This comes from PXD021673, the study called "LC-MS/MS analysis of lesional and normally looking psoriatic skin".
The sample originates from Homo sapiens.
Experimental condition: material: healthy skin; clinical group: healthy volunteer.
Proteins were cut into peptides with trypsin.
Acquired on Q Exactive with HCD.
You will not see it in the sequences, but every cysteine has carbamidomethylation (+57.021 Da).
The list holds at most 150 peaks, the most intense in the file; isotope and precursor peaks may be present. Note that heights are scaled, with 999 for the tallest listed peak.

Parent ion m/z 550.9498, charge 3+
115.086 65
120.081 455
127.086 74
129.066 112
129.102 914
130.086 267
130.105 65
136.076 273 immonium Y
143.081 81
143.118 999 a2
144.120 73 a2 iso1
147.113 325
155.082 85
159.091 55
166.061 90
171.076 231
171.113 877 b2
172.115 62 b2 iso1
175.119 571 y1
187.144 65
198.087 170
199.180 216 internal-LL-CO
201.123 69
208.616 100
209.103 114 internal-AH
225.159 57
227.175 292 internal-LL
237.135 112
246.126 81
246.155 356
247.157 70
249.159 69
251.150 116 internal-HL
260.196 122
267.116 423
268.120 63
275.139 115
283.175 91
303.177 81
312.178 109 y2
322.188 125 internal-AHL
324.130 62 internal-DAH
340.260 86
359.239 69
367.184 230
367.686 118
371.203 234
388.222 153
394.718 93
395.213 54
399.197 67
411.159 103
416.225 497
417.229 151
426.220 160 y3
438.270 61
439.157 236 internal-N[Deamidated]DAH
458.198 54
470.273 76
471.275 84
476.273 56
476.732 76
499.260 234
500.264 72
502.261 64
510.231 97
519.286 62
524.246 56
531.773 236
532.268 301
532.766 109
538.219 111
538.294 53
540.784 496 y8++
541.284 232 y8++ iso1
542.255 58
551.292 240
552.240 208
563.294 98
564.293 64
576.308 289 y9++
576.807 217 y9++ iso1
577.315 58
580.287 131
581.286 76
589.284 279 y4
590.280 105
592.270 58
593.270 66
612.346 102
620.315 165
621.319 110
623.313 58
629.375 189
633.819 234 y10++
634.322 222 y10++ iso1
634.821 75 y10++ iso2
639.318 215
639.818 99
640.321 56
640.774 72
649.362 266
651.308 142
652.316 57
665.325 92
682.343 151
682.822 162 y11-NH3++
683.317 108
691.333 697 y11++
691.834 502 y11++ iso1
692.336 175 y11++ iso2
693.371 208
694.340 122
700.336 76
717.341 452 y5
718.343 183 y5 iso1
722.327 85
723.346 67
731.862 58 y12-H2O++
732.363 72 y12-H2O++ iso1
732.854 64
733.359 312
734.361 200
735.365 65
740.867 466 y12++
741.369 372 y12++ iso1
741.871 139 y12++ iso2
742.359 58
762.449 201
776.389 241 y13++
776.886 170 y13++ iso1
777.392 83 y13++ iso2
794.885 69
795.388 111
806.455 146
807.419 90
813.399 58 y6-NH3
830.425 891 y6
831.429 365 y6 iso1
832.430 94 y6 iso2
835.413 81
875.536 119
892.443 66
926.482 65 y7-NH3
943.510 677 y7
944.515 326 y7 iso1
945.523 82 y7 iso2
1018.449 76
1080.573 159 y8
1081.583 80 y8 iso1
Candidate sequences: {"VAVN[Deamidated]DAHLLQYNHR": 0.99}
Molecular formula: C72H111N23O22; Precursor error: +0.1 ppm; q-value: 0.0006; Taxon: Homo sapiens; Measured neutral mass: 1649.828 Da